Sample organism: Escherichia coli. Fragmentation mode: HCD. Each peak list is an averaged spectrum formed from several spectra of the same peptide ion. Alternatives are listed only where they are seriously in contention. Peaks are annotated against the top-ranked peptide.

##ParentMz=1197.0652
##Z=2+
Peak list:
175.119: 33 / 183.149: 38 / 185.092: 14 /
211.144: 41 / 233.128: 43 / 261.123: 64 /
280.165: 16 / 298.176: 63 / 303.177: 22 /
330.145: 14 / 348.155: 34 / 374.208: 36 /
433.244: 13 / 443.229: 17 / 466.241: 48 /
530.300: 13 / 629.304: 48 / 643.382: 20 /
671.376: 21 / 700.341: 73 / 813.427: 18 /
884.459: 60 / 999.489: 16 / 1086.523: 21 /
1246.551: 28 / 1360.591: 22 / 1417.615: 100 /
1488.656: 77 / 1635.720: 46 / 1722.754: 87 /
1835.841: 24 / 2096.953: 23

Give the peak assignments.
y1 +R 175.119, y2 +Q 303.177, y3 +Y 466.241, y4 +Y 629.304, y5 +A 700.341, y6 +I 813.427, y7 +A 884.459, y8 +D 999.489, y9 +S 1086.523, y10 +C[+57.0215] 1246.551, y11 +N 1360.591, y12 +G 1417.615, y13 +A 1488.656, y14 +F 1635.720, y15 +S 1722.754, y16 +L 1835.841, b2 +PL 211.144, b3 +S 298.176, b6 +PYL 671.376, b3-H2O 280.165, a2 183.149, a6 643.382, internal SP 185.092, internal PY-CO 233.128, internal PY 261.123, internal SPY-H2O 330.145, internal SPY 348.155, internal PYL 374.208

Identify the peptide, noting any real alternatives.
{"PLSPYLSFAGNC[+57.0215]SDAIAYYQR": 0.99}